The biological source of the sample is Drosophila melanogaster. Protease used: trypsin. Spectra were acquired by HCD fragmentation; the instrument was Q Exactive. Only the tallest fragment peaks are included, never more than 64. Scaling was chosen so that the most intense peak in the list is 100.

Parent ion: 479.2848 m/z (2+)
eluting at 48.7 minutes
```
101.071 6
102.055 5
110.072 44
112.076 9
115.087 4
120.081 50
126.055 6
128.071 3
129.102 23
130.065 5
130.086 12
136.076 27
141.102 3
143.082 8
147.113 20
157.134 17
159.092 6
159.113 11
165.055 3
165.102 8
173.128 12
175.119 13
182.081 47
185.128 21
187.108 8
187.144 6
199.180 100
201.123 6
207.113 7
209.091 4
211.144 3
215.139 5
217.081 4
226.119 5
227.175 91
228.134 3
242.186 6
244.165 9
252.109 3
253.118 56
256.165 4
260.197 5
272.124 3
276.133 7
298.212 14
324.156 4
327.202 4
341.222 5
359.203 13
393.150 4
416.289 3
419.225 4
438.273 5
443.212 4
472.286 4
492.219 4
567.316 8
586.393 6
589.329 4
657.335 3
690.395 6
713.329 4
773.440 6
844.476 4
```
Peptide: IAAIEELAK
How sure: leaning, 65%
Close rivals: LAAEEALLK (doubtful, 25%)
The fragments do not clearly separate these candidates.
Annotated peaks under the best match:
m/z 129.102: y(1)-H2O
m/z 185.128: b(2)
m/z 147.113: y(1)
m/z 157.134: a(2)
m/z 130.086: y(1)-NH3
m/z 773.440: y(7)
m/z 201.123: y(2)-NH3
m/z 102.055: imm. E
m/z 844.476: y(8)
m/z 256.165: b(3)